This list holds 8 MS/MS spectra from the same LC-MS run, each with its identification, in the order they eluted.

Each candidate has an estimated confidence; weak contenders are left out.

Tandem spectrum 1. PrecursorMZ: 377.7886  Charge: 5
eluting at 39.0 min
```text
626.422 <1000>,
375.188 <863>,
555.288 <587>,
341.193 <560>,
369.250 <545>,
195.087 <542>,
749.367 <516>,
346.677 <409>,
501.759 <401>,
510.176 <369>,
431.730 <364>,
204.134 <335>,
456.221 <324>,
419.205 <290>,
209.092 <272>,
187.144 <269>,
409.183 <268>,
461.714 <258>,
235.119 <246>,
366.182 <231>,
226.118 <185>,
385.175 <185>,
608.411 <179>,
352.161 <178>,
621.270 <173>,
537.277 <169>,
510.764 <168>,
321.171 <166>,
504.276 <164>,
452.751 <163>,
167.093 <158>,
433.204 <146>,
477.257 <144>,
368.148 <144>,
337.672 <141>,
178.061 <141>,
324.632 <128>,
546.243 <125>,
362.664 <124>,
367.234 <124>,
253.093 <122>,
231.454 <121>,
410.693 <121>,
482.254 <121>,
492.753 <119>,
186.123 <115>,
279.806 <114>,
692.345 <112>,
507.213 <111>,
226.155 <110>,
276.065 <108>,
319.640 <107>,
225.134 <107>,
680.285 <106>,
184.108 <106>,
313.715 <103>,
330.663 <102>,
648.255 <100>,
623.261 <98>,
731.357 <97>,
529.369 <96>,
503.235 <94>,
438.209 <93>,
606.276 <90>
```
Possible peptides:
1. NKPHC[+58.0055]NIGTIGHVDHGK	probable
Identified fragments:
- internal GH-CO, 167.093
- y2-H2O+, 186.123
- internal GH, 195.087
- y2+, 204.134
- b2-H2O+, 225.134
- b2-NH3+, 226.118
- internal KP, 226.155
- y6+++, 231.454
- internal PH, 235.119
- internal DH, 253.093
- internal C[+58.0055]N, 276.065
- b5++, 319.640
- y6-H2O++, 337.672
- y3+, 341.193
- y6++, 346.677
- internal HVD, 352.161
- y7-H2O++, 366.182
- b6-NH3++, 368.148
- y7++, 375.188
- internal GHVD, 409.183
- y8++, 431.730
- b7++, 433.204
- y4-H2O+, 438.209
- y4+, 456.221
- b8++, 461.714
- b4+, 477.257
- y9++, 482.254
- y10-H2O++, 501.759
- b9-H2O++, 503.235
- internal PHC[+58.0055]N, 510.176
- y10++, 510.764
- y5-H2O+, 537.277
- y5+, 555.288
- internal PHC[+58.0055]NI, 623.261
- internal PHC[+58.0055]NIG, 680.285
- y6+, 692.345
- y7-H2O+, 731.357
- y7+, 749.367

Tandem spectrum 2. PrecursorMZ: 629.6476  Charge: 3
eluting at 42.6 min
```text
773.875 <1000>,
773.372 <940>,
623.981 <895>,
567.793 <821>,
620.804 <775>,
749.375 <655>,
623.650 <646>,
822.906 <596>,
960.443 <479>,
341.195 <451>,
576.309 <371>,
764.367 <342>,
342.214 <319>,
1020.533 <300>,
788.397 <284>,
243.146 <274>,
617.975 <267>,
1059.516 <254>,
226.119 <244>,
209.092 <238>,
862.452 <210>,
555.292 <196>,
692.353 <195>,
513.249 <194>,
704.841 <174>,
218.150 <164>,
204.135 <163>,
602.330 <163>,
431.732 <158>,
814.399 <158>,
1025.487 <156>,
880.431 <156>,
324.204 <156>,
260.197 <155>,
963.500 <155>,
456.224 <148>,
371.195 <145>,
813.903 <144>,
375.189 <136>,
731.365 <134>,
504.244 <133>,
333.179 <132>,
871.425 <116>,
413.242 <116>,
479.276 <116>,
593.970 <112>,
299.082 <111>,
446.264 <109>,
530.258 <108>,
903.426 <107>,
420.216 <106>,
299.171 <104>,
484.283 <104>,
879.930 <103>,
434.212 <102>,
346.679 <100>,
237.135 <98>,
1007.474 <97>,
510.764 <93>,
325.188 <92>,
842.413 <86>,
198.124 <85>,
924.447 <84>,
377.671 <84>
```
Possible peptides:
1. NKVHC[+58.0055]NIGTIGHVDHGK	probable
From protein: Elongation factor Tu (tuf, C0D872)
Identified fragments:
- y2+, 204.135
- b2-NH3+, 226.119
- internal VH, 237.135
- b2+, 243.146
- internal HC[+58.0055], 299.082
- b3-H2O+, 324.204
- b3-NH3+, 325.188
- y3+, 341.195
- b3+, 342.214
- y6++, 346.679
- y7++, 375.189
- b6++, 377.671
- y8++, 431.732
- b7++, 434.212
- y4+, 456.224
- b4+, 479.276
- b9-H2O++, 504.244
- y10++, 510.764
- b9++, 513.249
- y5+, 555.292
- p-H2O+++, 623.650
- p-NH3+++, 623.981
- y6+, 692.353
- y13++, 704.841
- y7-H2O+, 731.365
- y7+, 749.375
- y14-H2O++, 764.367
- y14++, 773.372
- b14++, 773.875
- y15-H2O++, 813.903
- y15-NH3++, 814.399
- y15++, 822.906
- b15++, 842.413
- y8+, 862.452
- b8+, 924.447
- y9+, 963.500
- b9-H2O+, 1007.474
- y10+, 1020.533
- b9+, 1025.487
Probably co-isolated: QAVGDGEAEVQR/2 at m/z 629.80, with b3+ 299.171, y5+ 602.330, y7+ 788.397, y8+ 903.426, y9+ 960.443, y10+ 1059.516

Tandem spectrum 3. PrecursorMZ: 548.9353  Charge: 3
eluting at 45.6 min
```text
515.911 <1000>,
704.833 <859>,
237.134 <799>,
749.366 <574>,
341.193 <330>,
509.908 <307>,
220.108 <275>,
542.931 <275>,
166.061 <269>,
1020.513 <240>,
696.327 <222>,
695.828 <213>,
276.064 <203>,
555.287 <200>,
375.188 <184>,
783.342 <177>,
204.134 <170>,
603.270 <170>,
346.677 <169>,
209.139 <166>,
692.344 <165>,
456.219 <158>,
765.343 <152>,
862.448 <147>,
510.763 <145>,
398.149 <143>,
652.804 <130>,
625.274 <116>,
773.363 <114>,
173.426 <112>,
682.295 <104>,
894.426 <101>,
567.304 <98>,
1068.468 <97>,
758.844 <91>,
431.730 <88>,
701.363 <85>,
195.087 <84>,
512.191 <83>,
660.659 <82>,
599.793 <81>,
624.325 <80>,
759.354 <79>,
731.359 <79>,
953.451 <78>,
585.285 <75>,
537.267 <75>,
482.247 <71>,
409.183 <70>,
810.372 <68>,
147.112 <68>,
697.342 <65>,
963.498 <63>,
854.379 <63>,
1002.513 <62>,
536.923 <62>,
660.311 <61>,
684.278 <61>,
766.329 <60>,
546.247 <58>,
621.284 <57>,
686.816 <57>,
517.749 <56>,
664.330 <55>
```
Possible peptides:
1. VHC[+58.0055]NIGTIGHVDHGK	probable
From protein: Elongation factor Tu (tuf, C0D872)
Identified fragments:
- y1+, 147.112
- internal GH, 195.087
- y2+, 204.134
- a2+, 209.139
- b2+, 237.134
- internal C[+58.0055]N, 276.064
- y3+, 341.193
- y6++, 346.677
- y7++, 375.188
- b3+, 398.149
- internal GHVD, 409.183
- y8++, 431.730
- y4+, 456.219
- y9++, 482.247
- y10++, 510.763
- b4+, 512.191
- y14+++, 515.911
- p-H2O+++, 542.931
- y5+, 555.287
- y11++, 567.304
- y12++, 624.325
- b5+, 625.274
- b12++, 652.804
- b6+, 682.295
- y6+, 692.344
- y13-H2O++, 695.828
- y13-NH3++, 696.327
- y13++, 704.833
- y7-H2O+, 731.359
- y7+, 749.366
- y14++, 773.363
- b7+, 783.342
- y8+, 862.448
- b9+, 953.451
- y9+, 963.498
- y10-H2O+, 1002.513
- y10+, 1020.513

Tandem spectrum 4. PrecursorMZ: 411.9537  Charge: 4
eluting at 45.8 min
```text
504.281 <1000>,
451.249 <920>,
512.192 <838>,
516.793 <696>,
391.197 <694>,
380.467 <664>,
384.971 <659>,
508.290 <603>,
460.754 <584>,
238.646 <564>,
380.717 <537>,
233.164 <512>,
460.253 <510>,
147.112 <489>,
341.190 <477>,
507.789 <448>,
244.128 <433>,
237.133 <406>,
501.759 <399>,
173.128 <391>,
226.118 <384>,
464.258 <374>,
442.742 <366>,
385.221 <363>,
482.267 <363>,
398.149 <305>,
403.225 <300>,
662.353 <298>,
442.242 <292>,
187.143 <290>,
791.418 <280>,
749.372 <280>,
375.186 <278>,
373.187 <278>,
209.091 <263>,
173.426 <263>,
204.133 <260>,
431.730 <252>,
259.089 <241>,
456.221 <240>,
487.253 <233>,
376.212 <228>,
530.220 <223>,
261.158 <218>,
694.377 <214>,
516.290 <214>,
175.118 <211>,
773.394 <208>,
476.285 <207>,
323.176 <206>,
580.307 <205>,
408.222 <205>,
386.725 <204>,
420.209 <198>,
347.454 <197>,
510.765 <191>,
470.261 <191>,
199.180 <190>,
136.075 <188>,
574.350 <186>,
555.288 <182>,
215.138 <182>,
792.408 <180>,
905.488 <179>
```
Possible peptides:
1. VHC[+58.0055]NIGTIGHVDHGK	probable
From protein: Elongation factor Tu (tuf, C0D872)
Identified fragments:
- y1+, 147.112
- y2+, 204.133
- b2+, 237.133
- y3+, 341.190
- y7++, 375.186
- b3+, 398.149
- y8++, 431.730
- y4+, 456.221
- y10-H2O++, 501.759
- y10++, 510.765
- b4+, 512.192
- y5+, 555.288
- y7+, 749.372

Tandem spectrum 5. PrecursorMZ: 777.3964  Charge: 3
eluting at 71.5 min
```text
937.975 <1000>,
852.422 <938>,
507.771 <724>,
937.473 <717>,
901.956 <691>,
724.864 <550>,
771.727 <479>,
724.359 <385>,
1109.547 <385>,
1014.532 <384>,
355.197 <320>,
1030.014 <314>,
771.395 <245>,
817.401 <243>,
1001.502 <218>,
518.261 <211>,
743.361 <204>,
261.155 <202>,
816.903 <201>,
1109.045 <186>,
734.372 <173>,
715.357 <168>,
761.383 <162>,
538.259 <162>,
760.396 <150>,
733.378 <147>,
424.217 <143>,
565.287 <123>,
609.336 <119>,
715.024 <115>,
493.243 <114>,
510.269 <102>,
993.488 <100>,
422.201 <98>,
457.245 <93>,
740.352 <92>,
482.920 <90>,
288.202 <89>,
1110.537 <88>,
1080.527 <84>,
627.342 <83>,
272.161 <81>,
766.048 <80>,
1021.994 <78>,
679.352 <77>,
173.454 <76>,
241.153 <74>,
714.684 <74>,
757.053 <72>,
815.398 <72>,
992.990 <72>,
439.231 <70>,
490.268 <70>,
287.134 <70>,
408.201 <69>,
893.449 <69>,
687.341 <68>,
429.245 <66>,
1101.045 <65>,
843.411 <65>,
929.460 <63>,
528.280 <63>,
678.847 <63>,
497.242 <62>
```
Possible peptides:
1. LGTGQAVAFENIDKAPEERER	secure
From protein: Elongation factor Tu (tuf, A0A3E2VS70)
Identified fragments:
- b3+, 272.161
- y2-NH3+, 287.134
- y6++, 408.201
- a5+, 429.245
- b5-H2O+, 439.231
- b5+, 457.245
- y8++, 507.771
- b6-H2O+, 510.269
- b6+, 528.280
- y9++, 565.287
- b7-H2O+, 609.336
- b7+, 627.342
- y11++, 678.847
- y11++ isotope, 679.352
- y12++, 743.361
- p-H2O+++, 771.395
- p-NH3+++, 771.727
- y6+, 815.398
- y13++, 816.903
- y13++ isotope, 817.401
- y14-H2O++, 843.411
- y14++, 852.422
- y15-NH3++, 893.449
- y15++, 901.956
- y16++, 937.473
- y16++ isotope, 937.975
- y17-NH3++, 992.990
- y17-NH3++ isotope, 993.488
- y17++, 1001.502
- y8+, 1014.532
- y18++, 1030.014
- y19++, 1080.527
- y20++, 1109.045
- y20++ isotope, 1109.547

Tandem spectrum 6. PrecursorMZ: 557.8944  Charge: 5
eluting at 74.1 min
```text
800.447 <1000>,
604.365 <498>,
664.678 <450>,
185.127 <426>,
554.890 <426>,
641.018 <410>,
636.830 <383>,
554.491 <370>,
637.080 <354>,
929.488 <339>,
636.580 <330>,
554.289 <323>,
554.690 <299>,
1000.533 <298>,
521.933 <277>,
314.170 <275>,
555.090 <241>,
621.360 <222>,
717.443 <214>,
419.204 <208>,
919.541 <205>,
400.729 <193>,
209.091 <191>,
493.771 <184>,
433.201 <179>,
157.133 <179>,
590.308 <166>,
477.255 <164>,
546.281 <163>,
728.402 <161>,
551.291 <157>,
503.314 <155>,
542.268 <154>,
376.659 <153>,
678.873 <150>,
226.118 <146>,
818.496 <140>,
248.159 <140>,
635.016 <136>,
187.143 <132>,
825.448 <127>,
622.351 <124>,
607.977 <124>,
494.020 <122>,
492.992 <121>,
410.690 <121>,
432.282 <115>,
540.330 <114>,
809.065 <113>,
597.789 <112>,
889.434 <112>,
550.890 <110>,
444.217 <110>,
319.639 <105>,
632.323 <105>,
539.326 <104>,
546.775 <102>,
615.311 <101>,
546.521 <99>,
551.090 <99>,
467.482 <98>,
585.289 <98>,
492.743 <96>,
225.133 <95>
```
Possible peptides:
1. NKPHC[+58.0055]NIGTIGHVDHGKTTLTAAITK	probable
Identified fragments:
- b2-H2O+, 225.133
- b2-NH3+, 226.118
- y2+, 248.159
- b5++, 319.639
- b6++, 376.659
- y4+, 432.282
- b7++, 433.201
- b12+++, 444.217
- b4+, 477.255
- y5+, 503.314
- p-H2O^5, 554.289
- p-NH3^5, 554.491
- p-NH3^5 isotope, 554.690
- p-NH3^5 2nd isotope, 554.890
- p-NH3^5 3rd isotope, 555.090
- y6+, 604.365
- y12++, 621.360
- y19+++, 641.018
- y13++, 678.873
- y7+, 717.443
- y14++, 728.402
- b23+++, 809.065
- y8+, 818.496
- y16++, 825.448
- y9+, 919.541

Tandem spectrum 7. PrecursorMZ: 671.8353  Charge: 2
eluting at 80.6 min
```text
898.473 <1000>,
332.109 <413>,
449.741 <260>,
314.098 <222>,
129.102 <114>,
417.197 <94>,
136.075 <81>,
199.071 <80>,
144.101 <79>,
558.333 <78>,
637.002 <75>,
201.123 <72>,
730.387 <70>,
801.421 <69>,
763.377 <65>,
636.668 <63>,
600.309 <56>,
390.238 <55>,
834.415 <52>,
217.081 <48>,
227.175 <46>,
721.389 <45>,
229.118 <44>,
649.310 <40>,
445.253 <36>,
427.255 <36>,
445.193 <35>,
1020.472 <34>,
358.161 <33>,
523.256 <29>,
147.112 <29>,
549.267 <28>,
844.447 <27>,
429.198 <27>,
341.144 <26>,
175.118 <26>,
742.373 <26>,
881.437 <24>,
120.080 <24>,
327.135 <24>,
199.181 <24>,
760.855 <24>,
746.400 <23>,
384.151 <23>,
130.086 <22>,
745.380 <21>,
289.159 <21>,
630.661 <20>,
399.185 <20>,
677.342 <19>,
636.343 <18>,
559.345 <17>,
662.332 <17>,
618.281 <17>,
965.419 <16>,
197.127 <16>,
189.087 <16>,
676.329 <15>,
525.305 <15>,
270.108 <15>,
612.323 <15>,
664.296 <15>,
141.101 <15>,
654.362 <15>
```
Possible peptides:
1. DTDIPAGDIGVGGR	secure
Identified fragments:
- y1+, 175.118
- a2+, 189.087
- b2-H2O+, 199.071
- internal DI-CO, 201.123
- b2+, 217.081
- internal DI, 229.118
- y3+, 289.159
- b3-H2O+, 314.098
- b3+, 332.109
- internal PAGD, 341.144
- a4+, 417.197
- b4+, 445.193
- y5+, 445.253
- y10++, 449.741
- y6+, 558.333
- y8+, 730.387
- y9+, 801.421
- y10-NH3+, 881.437
- y10+, 898.473

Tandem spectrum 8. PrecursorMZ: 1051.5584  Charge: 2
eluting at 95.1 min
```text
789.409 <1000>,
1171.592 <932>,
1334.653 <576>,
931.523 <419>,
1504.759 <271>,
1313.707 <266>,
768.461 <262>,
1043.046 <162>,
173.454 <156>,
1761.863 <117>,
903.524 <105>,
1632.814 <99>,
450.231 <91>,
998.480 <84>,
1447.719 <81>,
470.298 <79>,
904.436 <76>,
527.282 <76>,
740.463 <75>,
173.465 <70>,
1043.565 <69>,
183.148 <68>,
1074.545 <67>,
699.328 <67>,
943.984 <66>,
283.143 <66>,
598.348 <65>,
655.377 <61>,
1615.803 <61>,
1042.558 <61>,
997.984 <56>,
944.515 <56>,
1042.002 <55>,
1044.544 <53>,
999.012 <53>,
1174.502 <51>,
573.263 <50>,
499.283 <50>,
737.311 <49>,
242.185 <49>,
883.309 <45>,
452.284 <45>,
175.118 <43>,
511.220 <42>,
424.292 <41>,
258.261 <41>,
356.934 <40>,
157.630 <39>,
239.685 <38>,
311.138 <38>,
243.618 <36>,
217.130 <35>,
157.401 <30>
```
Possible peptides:
1. KIVEQGIYPAVDPLESTSR	secure
Identified fragments:
- y1+, 175.118
- b2+, 242.185
- y4+, 450.231
- b4-H2O+, 452.284
- b4+, 470.298
- b5+, 598.348
- b6+, 655.377
- a7+, 740.463
- b7+, 768.461
- y7+, 789.409
- a8+, 903.524
- y8+, 904.436
- b8+, 931.523
- p-H2O++, 1042.558
- p-NH3++, 1043.046
- y10+, 1074.545
- y11+, 1171.592
- b12+, 1313.707
- y12+, 1334.653
- y14+, 1504.759
- y15-NH3+, 1615.803
- y15+, 1632.814
- y16+, 1761.863

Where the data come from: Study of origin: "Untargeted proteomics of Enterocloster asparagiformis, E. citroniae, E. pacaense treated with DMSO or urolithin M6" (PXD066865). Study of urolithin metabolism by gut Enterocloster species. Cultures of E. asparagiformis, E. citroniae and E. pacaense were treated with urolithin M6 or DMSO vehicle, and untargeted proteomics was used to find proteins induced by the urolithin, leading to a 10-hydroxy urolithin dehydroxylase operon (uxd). Experimental condition: material: cell lysate; treatment: vehicle (DMSO); time: 4 h. Proteins were subjected to digestion with trypsin. Instrument = Orbitrap Fusion.